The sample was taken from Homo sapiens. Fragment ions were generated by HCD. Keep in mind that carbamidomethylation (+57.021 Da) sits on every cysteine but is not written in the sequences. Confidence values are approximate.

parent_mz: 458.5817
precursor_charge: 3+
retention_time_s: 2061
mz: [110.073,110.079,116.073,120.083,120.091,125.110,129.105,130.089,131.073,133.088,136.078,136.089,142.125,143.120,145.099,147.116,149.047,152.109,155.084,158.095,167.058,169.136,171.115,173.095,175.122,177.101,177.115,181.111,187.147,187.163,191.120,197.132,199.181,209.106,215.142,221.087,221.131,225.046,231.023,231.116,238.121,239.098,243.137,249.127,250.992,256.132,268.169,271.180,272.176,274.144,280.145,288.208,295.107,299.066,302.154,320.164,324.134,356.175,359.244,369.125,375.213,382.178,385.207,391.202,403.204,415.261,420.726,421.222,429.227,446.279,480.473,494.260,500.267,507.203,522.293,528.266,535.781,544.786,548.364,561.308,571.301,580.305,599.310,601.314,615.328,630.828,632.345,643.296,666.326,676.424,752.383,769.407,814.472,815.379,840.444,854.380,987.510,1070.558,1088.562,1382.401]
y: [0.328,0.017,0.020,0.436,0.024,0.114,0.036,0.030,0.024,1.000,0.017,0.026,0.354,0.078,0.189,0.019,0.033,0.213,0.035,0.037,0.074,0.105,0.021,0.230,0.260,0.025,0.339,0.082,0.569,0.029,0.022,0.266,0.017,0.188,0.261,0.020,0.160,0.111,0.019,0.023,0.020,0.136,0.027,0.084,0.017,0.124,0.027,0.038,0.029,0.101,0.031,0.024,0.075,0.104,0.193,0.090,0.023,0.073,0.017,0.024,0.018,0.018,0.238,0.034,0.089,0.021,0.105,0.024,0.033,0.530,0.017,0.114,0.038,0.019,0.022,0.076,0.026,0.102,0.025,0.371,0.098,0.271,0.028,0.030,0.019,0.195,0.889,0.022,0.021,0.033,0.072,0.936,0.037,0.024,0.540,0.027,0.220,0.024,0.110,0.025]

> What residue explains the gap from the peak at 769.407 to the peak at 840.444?
It works out to 71.037, which fits alanine (A) (residue mass 71.037).

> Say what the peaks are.
m/z 110.073: H immonium
m/z 120.083: F immonium
m/z 145.099: internal TA-CO
m/z 155.084: internal TA-H2O
m/z 158.095: y1-NH3+
m/z 173.095: internal TA
m/z 175.122: y1+
m/z 181.111: internal AH-CO
m/z 187.147: a2+
m/z 197.132: b2-H2O+
m/z 209.106: internal AH
m/z 215.142: b2+
m/z 221.131: internal TF-CO
m/z 231.116: internal TF-H2O
m/z 249.127: internal TF
m/z 256.132: internal TAT-H2O
m/z 268.169: b3-H2O+
m/z 271.180: y2-NH3+
m/z 274.144: internal TAT
m/z 280.145: internal AHA
m/z 288.208: y2+
m/z 302.154: internal ATF-H2O
m/z 320.164: internal ATF
m/z 324.134: internal HAD
m/z 356.175: internal FAH
m/z 359.244: y3+
m/z 385.207: y7++
m/z 391.202: internal ATFA
m/z 420.726: y8++
m/z 446.279: y4+
m/z 494.260: y9++
m/z 535.781: y10-H2O++
m/z 544.786: y10++
m/z 561.308: y5+
m/z 571.301: y11-H2O++
m/z 580.305: y11++
m/z 630.828: y12++
m/z 632.345: y6+
m/z 752.383: y7-NH3+
m/z 769.407: y7+
m/z 840.444: y8+
m/z 987.510: y9+
m/z 1070.558: y10-H2O+
m/z 1088.562: y10+

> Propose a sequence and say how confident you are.
1. LTATFAHADSALR | 0.99

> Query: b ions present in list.
b2.